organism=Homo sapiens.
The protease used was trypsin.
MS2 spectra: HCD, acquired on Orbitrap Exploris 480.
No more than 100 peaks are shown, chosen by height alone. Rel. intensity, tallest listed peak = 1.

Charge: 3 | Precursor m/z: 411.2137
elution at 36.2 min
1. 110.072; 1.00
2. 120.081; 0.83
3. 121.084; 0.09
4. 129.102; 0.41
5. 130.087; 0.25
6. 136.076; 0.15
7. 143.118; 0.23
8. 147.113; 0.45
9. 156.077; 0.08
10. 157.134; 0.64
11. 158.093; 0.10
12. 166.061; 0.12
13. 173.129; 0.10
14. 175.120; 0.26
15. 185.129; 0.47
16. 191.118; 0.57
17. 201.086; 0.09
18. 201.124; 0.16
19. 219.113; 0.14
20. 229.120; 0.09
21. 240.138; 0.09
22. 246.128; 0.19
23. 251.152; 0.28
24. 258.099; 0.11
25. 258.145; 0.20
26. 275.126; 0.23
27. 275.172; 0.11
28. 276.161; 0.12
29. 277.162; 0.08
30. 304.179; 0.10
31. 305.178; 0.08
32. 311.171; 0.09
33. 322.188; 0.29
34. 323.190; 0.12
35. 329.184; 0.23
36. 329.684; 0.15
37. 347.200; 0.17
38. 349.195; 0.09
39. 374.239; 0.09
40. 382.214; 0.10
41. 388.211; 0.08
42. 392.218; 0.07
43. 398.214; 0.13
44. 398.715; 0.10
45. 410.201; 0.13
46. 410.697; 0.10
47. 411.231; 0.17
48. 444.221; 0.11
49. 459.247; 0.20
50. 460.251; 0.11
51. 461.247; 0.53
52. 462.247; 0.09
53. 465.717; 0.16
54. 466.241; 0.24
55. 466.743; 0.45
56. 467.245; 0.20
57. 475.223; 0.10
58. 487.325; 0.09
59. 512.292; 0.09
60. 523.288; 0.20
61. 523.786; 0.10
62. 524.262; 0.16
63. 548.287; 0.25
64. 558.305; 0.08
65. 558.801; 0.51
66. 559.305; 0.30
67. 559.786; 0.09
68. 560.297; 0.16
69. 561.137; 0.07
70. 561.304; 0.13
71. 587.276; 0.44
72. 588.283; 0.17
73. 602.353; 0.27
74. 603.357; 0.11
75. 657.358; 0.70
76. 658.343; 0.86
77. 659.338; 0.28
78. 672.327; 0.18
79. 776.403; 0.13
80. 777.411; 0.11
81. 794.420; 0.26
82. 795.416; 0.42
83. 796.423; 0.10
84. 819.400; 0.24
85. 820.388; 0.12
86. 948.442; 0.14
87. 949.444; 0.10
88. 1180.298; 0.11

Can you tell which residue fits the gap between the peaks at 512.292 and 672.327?
gap=160.035; residue=cysteine (C) with carbamidomethylation; residue mass=160.031

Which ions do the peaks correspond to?
110.072 immonium H, 120.081 immonium F, 121.084 immonium F iso1, 157.134 a2, 158.093 y1-NH3, 175.120 y1, 185.129 b2, 276.161 y2, 465.717 y7-H2O++, 512.292 y4, 524.262 y8++, 559.786 y9++, 560.297 b5, 672.327 y5, 819.400 y6, 948.442 y7, 949.444 y7 iso1

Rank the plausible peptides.
IAVEFC[+57.0215]HVTR (99%)

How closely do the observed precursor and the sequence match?
The error is +1.1 ppm, given a calculated m/z of 411.2133.

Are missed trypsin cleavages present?
No, none.

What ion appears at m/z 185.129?
At m/z 185.129: b2, corresponding to the first 2 residues (IA), charge 1+.

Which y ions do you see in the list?
y1, y2, y4, y5, y6, y7, y8 and y9.